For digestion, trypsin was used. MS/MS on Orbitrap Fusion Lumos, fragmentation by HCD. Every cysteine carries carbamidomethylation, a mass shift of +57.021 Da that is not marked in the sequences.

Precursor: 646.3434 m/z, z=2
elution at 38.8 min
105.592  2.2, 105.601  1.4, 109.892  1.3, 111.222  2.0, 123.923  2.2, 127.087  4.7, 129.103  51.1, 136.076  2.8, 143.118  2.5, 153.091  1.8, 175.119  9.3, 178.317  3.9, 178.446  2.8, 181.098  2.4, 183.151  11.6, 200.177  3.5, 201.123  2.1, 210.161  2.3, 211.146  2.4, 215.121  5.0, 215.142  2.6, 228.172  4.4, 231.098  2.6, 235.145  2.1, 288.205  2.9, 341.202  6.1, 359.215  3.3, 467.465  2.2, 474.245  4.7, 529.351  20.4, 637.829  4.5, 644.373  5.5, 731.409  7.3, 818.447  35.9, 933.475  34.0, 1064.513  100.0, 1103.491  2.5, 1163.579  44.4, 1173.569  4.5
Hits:
- KVMDSSDQLIR [99%]
Modifications: none; Matched intensity: 71%; Bonds covered: 9 of 10; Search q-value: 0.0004; Measured neutral mass: 1290.672 Da; Order not fixed by the main ion series: Q8-L9
Ion assignments:
  175.119 y1+
  200.177 a2+
  210.161 b2-H2O+
  211.146 b2-NH3+
  228.172 b2+
  288.205 y2+
  341.202 b3-H2O+
  359.215 b3+
  474.245 b4+
  529.351 y4+
  637.829 p-NH3++
  644.373 y5+
  731.409 y6+
  818.447 y7+
  933.475 y8+
  1064.513 y9+
  1163.579 y10+